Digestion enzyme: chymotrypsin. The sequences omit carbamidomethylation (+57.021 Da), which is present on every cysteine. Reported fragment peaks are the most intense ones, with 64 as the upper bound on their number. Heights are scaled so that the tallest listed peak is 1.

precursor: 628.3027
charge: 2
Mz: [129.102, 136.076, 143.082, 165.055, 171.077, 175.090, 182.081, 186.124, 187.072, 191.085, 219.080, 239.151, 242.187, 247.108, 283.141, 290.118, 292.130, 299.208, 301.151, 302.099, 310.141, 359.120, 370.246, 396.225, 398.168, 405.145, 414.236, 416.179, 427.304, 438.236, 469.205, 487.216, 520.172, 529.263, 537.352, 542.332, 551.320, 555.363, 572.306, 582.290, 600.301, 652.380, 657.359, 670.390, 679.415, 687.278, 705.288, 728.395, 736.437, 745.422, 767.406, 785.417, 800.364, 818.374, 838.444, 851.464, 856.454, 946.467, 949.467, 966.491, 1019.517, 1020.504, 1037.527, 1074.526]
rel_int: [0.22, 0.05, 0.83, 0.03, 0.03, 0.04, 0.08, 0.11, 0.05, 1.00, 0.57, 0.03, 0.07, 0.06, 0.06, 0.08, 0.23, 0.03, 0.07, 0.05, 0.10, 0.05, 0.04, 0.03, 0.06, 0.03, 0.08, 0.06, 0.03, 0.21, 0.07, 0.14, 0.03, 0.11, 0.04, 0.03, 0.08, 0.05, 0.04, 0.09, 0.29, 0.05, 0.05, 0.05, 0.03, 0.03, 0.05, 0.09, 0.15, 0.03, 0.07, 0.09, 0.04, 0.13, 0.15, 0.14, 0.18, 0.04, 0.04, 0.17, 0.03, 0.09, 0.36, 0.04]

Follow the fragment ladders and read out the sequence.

At charge 2+, a precursor m/z of 628.3027 gives a neutral mass of 1254.591 Da.

From the C-terminus, the y series, with water plus one proton (19.018) as its origin:
y1 182.081: +163.063 = Y
y2 310.141: +128.060 = Q
y3 438.236: +128.095 = K
y4 551.320: +113.084 = L/I
y5 679.415: +128.095 = K
y6 736.437: +57.022 = G
y7 851.464: +115.027 = D
y8 966.491: +115.027 = D
y9 1037.527: +71.036 = A
The gap from the last y ion to the whole peptide (MH+) is 218.07, which corresponds to a mass that would fit A + M(+15.99), or M + S

b ions, from the N-terminus, starting at a proton (1.007):
b2 219.080: +218.073 = a mass that would fit A + M(+15.99), or M + S
b3 290.118: +71.038 = A
b4 405.145: +115.027 = D
b5 520.172: +115.027 = D
b7 705.288: +185.116 = a mass that would fit G + K
b8 818.374: +113.086 = L/I
b9 946.467: +128.093 = K
b10 1074.526: +128.059 = Q
The whole peptide (MH+ - H2O) lies 163.06 above the last b ion, matching Y

Together the steps give <gap 218.073>ADDGKLKQY, with each open stretch written as its mass. L is written for L/I.

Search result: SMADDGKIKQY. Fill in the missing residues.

218.073: SM, 218.073 by calculation
Total: 1254.591 Da calculated, 1254.591 Da from the precursor.

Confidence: 99%
Peak labels: 136.076 [Y immonium] | 182.081 [y1] | 186.124 [int GK] | 187.072 [int AD] | 191.085 [a2] | 219.080 [b2] | 242.187 [int KI] | 290.118 [b3] | 292.130 [y2-H2O] | 299.208 [int GKI] | 301.151 [int DGK] | 302.099 [int ADD] | 310.141 [y2] | 359.120 [int ADDG] | 370.246 [int IKQ] | 405.145 [b4] | 414.236 [int DGKI] | 416.179 [int DDGK] | 427.304 [int GKIK] | 438.236 [y3] | 520.172 [b5] | 551.320 [y4] | 679.415 [y5] | 687.278 [b7-H2O] | 705.288 [b7] | 736.437 [y6] | 800.364 [b8-H2O] | 818.374 [b8] | 851.464 [y7] | 946.467 [b9] | 949.467 [y8-NH3] | 966.491 [y8] | 1019.517 [y9-H2O] | 1020.504 [y9-NH3] | 1037.527 [y9] | 1074.526 [b10]